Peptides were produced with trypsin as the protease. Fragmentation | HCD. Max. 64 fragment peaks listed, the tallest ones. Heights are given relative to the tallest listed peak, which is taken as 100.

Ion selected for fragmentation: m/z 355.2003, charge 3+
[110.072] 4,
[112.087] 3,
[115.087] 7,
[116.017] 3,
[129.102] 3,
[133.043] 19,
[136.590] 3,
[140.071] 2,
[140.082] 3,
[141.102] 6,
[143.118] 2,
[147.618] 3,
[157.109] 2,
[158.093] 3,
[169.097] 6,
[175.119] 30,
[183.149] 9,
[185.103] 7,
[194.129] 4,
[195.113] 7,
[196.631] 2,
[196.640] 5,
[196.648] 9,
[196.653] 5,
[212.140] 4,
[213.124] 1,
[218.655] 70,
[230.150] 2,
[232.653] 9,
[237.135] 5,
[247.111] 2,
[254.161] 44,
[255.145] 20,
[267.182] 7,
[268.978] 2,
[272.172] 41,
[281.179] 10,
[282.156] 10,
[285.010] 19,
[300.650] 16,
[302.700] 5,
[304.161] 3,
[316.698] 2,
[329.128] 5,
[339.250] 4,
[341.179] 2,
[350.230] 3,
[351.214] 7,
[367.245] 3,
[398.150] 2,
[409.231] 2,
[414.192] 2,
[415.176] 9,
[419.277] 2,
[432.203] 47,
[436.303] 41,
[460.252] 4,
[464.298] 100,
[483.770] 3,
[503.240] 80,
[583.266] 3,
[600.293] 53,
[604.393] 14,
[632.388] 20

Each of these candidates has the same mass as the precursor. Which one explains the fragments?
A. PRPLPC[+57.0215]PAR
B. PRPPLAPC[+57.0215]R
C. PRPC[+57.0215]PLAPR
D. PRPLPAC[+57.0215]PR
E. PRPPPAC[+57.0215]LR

D = PRPLPAC[+57.0215]PR. b and y ions with a match: 10 for A, 9 for B, 6 for C, 15 for D and 4 for E.

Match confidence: 0.99
Identified fragments: 112.087: imm. R-NH3 | 133.043: imm. C(cam) | 136.590: y2^2 | 141.102: internal PA-CO | 157.109: y1-H2O | 158.093: y1-NH3 | 169.097: internal PA | 175.119: y1 | 232.653: b4^2 | 237.135: b2-NH3 | 254.161: b2 | 255.145: y2-NH3 | 272.172: y2 | 281.179: b5^2 | 300.650: y5^2 | 316.698: b6^2 | 329.128: internal PAC[+57.0215] | 351.214: b3 | 367.245: internal RPL | 414.192: y3-H2O | 415.176: y3-NH3 | 432.203: y3 | 436.303: a4 | 464.298: b4 | 483.770: y8^2 | 503.240: y4 | 583.266: y5-NH3 | 600.293: y5 | 604.393: a6 | 632.388: b6